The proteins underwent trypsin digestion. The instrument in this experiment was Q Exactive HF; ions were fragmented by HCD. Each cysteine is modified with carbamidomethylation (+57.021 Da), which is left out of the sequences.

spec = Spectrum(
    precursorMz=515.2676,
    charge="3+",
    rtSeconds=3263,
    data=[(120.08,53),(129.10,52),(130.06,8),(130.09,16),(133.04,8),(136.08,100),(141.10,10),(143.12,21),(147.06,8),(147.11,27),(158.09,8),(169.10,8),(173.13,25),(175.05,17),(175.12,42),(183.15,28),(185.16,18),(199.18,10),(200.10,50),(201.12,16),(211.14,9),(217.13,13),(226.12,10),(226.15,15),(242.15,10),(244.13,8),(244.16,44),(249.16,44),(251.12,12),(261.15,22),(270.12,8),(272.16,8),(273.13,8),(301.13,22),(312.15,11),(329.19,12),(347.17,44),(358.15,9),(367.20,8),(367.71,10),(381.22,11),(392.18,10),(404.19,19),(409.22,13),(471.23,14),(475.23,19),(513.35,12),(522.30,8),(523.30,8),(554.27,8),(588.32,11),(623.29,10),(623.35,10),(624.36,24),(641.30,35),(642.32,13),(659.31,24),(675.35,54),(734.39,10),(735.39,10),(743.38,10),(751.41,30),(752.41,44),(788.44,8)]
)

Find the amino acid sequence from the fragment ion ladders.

Precursor neutral mass is 1542.781 Da (m/z 515.2676, charge state 3+).

Starting from water plus a proton (19.018), the y series reads from the C-terminus:
y1 147.11: +128.09 = K
y2 244.16: +97.05 = P
y3 404.19: +160.03 = C(+57.02)
y4 475.23: +71.04 = A
y5 588.32: +113.09 = L/I
y6 675.35: +87.03 = S
y7 788.44: +113.09 = L/I
From the end of the y ladder to the whole peptide (MH+): 755.35 = residues left unassigned

b ladder, read from the N-terminal end, beginning with a proton (1.007):
b2 301.13: +300.12 = a gap (could be H + Y, or N + W, in either order)
b3 358.15: +57.02 = G
b4 471.23: +113.08 = L/I
b6 659.31: +188.08 = a gap (could be G + M, or S + T, in either order)

Joining the ladders at b 659.31 and y 788.44: 97.05 = P

The steps fix [300.12]GL[188.08]PLSLACPK, where a mass stands for residues that they leave open. I and L are not distinguished.

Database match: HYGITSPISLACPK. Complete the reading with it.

300.12 = HY (calculated 300.122)
188.08 = TS (calculated 188.080)
Total: 1542.786 Da calculated, 1542.781 Da from the precursor.

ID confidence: confident
Peak labels: {"147.11": "y1 +K", "244.16": "y2 +P", "404.19": "y3 +C", "475.23": "y4 +A", "588.32": "y5 +L", "675.35": "y6 +S", "788.44": "y7 +I", "301.13": "b2 +HY", "358.15": "b3 +G", "471.23": "b4 +I", "659.31": "b6 +TS", "129.10": "y1-H2O", "130.09": "y1-NH3", "226.15": "y2-H2O", "554.27": "b5-H2O", "641.30": "b6-H2O", "273.13": "a2", "272.16": "int. GIT", "133.04": "imm(C(cam))", "136.08": "imm(Y)"}